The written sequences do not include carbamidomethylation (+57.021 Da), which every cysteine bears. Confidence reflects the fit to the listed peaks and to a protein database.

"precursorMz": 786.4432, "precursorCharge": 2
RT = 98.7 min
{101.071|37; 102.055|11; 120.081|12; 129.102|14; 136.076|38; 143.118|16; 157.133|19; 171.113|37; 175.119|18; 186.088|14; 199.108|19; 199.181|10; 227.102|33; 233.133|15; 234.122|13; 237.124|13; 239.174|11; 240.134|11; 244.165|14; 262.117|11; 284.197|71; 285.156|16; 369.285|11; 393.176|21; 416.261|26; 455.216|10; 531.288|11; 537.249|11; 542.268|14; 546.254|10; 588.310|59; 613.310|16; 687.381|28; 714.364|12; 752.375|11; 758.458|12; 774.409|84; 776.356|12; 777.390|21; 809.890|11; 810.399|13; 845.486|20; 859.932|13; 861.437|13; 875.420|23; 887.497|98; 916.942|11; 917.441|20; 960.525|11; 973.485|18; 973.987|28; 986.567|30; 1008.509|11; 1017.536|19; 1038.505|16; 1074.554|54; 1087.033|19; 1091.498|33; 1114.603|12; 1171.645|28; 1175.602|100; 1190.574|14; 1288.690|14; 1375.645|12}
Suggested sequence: VALITGGN(+0.98)SGIGLATAR (confidence 99%)
Formula: C67H118N20O23; Calculated monoisotopic mass: 1570.8679 Da; Explained intensity: 30%; Cleavages seen: 9 of 16; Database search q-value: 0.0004; Neutral mass: 1570.872 Da; Order not shown by the fragments: V1-A2, G10-A16
Marked peaks: a2 at 143.118; b2 at 171.113; y1 at 175.119; b3 at 284.197; y13 2+ at 588.310; y8 at 758.458; y9 at 845.486; y10 at 960.525; y11 at 1017.536; y12 at 1074.554; y13 at 1175.602; y14 at 1288.690

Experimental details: The protease used was trypsin. Spectra from Orbitrap Exploris 480, fragmentation method HCD.